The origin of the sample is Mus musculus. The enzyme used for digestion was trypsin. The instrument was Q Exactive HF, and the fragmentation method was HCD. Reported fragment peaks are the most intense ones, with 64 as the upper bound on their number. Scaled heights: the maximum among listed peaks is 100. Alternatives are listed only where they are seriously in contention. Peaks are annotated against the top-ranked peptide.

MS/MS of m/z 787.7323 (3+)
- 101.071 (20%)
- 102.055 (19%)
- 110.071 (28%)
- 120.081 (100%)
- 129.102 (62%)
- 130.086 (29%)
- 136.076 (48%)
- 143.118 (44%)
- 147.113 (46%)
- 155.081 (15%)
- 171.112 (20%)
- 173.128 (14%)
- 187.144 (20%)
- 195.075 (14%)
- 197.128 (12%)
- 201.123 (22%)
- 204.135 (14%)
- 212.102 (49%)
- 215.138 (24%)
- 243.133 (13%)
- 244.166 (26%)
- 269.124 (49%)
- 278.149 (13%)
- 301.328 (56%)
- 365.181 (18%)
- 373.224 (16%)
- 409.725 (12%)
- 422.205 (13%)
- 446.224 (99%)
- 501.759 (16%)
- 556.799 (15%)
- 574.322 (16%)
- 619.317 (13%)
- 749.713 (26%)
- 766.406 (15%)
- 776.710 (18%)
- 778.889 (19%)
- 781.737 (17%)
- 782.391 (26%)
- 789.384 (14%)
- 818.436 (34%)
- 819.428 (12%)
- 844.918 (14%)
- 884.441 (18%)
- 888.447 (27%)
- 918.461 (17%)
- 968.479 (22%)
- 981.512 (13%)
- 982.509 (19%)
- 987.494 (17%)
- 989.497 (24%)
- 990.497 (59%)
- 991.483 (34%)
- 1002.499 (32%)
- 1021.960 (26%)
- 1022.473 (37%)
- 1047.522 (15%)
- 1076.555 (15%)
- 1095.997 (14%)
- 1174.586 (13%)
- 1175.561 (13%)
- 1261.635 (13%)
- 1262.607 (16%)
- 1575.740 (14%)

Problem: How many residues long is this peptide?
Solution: Peptide length = 24 residues.

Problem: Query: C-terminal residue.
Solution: Residue: lysine (K).

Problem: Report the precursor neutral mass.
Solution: Neutral mass: 2360.175 Da; formula: (m/z − 1.00728) × 3.

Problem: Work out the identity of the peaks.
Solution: {"120.081": "immonium F", "446.224": "y4", "129.102": "y1-H2O", "990.497": "y20 2+", "269.124": "b3", "212.102": "b2", "147.113": "y1", "143.118": "int(GL-CO)", "818.436": "y7", "130.086": "y1-NH3", "888.447": "y18 2+", "989.497": "y9", "201.123": "int(SI)", "101.071": "immonium Q", "171.112": "int(GL)", "365.181": "b4-NH3", "987.494": "b11", "781.737": "precursor-H2O 3+", "373.224": "int(PFK)", "574.322": "y5", "155.081": "int(PG)", "844.918": "y17 2+", "173.128": "int(SI-CO)", "195.075": "b2-NH3", "422.205": "b5-NH3", "1174.586": "y11", "1261.635": "y12", "409.725": "y7 2+"}

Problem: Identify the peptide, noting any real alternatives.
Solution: NPGLGFSISGGISGQGNPFKPSDK
How sure: 0.99
Also possible: nothing close

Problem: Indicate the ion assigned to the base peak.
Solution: Identity of m/z 120.081: immonium F - the immonium ion of phenylalanine.

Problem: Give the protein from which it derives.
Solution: Leucine-rich repeat-containing protein 7 (Lrrc7, Q80TE7), residues 1407 to 1430.

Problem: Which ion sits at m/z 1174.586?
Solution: The peak at m/z 1174.586 belongs to y11, i.e. the last 11 residues (GQGNPFKPSDK), charge 1+.

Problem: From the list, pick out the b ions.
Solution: b2, b3 and b11.